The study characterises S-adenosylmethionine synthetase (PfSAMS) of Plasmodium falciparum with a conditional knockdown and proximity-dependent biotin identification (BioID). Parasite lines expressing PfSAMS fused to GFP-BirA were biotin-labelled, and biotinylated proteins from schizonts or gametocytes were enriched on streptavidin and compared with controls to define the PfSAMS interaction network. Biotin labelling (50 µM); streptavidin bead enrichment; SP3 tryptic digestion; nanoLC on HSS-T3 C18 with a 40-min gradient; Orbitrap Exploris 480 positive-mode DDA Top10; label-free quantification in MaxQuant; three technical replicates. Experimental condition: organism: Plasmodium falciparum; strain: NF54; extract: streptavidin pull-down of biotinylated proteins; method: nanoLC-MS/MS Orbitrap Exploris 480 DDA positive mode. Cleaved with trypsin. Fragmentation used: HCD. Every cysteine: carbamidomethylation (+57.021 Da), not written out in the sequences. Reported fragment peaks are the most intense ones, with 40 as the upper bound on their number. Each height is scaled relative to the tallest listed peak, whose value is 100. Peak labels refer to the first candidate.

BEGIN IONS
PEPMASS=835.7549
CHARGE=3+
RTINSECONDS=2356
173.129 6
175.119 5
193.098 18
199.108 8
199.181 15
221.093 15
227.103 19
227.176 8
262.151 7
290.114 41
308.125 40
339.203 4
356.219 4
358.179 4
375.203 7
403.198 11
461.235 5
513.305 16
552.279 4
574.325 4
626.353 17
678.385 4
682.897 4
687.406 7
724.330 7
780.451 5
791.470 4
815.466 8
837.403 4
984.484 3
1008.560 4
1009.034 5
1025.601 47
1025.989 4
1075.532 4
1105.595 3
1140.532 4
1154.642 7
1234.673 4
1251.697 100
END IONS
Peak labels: 175.119 (y(1)+); 552.279 (y(4)+); 724.330 (y(6)+); 837.403 (y(7)+); 984.484 (y(8)+); 1025.989 (y(18)++); 1075.532 (y(19)++); 227.176 (b(2)+); 356.219 (b(3)+); 199.181 (a(2)+)
Peptide: LLEVGGNPDHTQFLFLGDYVDR
Certainty: very likely
Mods: none
Molecular formula: C114H169N29O35
Explained intensity: 12%
Bonds covered: 8 of 21
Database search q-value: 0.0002
Neutral mass: 2504.243 Da
Residues whose order the peaks leave open: G5-L14, G17-D18, Y19-D21